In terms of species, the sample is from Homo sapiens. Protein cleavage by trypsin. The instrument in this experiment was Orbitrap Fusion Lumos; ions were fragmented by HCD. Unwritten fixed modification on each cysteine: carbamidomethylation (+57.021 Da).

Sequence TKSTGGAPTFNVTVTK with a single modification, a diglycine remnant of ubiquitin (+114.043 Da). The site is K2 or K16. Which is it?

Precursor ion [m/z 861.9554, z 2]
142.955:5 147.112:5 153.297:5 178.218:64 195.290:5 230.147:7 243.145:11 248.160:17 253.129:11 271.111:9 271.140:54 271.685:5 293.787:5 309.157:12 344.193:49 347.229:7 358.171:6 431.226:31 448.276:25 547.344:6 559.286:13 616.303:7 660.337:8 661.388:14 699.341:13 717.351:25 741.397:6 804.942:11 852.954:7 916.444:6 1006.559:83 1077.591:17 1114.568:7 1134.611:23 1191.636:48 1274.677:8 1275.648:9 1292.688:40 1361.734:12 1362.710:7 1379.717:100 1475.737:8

The site is K2, and the peptide is written TK[GG]STGGAPTFNVTVTK. Modification at K2 explains y9 at 1006.559, y13 at 1292.688 and y14 at 1379.717; modification at K16 does not.

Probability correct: 99%
Peak annotations: y1 = 147.112; y2-18 = 230.147; y2 = 248.160; b2 = 344.193; y3 = 347.229; b3 = 431.226; y4 = 448.276; y5 = 547.344; PTFNV internal = 559.286; PTFNVT internal = 660.337; y6 = 661.388; b7-18 = 699.341; b7 = 717.351; precursor-18^2 = 852.954; y9 = 1006.559; y10 = 1077.591; y11 = 1134.611; y12 = 1191.636; y13-18 = 1274.677; b12 = 1275.648; y13 = 1292.688; y14 = 1379.717; b14 = 1475.737